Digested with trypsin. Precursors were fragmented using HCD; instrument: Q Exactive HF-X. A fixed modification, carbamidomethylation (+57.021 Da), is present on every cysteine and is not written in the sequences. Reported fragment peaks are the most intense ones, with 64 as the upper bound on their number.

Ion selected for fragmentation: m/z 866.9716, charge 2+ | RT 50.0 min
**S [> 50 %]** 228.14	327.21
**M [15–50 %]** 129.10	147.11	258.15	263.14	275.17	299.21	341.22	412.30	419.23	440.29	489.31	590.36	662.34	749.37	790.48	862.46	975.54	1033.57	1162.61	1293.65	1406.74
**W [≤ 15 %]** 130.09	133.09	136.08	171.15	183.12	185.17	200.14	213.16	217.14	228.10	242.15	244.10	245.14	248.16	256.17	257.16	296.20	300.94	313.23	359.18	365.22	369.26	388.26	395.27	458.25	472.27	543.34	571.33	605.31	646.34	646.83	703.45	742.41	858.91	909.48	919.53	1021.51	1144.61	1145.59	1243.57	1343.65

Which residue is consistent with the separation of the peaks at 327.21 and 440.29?
The spacing of 113.08 matches leucine or isoleucine (L/I), whose residue mass is 113.08.

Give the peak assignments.
147.11 = y1+ +K; 275.17 = y2+ +Q; 388.26 = y3+ +I; 489.31 = y4+ +T; 590.36 = y5+ +T; 703.45 = y6+ +L; 790.48 = y7+ +S; 919.53 = y8+ +E; 1033.57 = y9+ +N; 1162.61 = y10+ +E; 1293.65 = y11+ +M; 1406.74 = y12+ +L; 228.14 = b3+ +AGV; 327.21 = b4+ +V; 440.29 = b5+ +L; 571.33 = b6+ +M; 129.10 = y1-H2O+; 130.09 = y1-NH3+; 257.16 = y2-H2O+; 258.15 = y2-NH3+; 1144.61 = y10-H2O+; 1145.59 = y10-NH3+; 200.14 = a3+; 299.21 = a4+; 412.30 = a5+; 543.34 = a6+; 185.17 = int. VL-CO; 213.16 = int. VL; 217.14 = int. LM-CO; 242.15 = int. IQ; 244.10 = int. EN; 245.14 = int. LM; 256.17 = int. GVV; 369.26 = int. GVVL

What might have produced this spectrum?
AGVVLMENESLTTIQK (0.99)

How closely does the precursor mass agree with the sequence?
Calculated m/z 866.9611 implies an error of +12.1 ppm.

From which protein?
Phenazine biosynthesis protein PhzF (CKN69_03265, A0A7Z8D049, Carnobacterium divergens), residues 21 to 36.

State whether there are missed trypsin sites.
Missed cleavages: none.